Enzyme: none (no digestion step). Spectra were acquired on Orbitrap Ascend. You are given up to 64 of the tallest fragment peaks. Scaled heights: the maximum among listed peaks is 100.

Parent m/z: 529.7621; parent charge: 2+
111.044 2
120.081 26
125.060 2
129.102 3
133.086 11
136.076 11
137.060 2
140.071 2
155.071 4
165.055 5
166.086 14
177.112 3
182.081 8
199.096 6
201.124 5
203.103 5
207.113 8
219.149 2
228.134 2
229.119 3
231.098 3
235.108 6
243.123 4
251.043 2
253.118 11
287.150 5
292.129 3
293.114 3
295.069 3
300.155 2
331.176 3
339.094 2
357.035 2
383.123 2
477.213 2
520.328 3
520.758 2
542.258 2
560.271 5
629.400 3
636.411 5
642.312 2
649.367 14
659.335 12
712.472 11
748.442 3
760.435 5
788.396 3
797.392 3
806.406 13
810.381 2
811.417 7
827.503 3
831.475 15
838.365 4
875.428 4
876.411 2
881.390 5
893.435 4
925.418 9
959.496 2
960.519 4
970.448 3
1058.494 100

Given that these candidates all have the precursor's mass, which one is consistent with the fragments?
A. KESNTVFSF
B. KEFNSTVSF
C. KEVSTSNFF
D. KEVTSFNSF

KESNTVFSF, candidate A.

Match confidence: 99%
Peak annotations: 166.086 -> y1+ | 253.118 -> y2+ | 560.271 -> b5+ | 659.335 -> b6+ | 806.406 -> b7+ | 893.435 -> b8+ | 235.108 -> y2-H2O+ | 542.258 -> b5-H2O+ | 642.312 -> b6-NH3+ | 788.396 -> b7-H2O+ | 875.428 -> b8-H2O+ | 876.411 -> b8-NH3+ | 520.758 -> p-H2O++ | 120.081 -> imm. F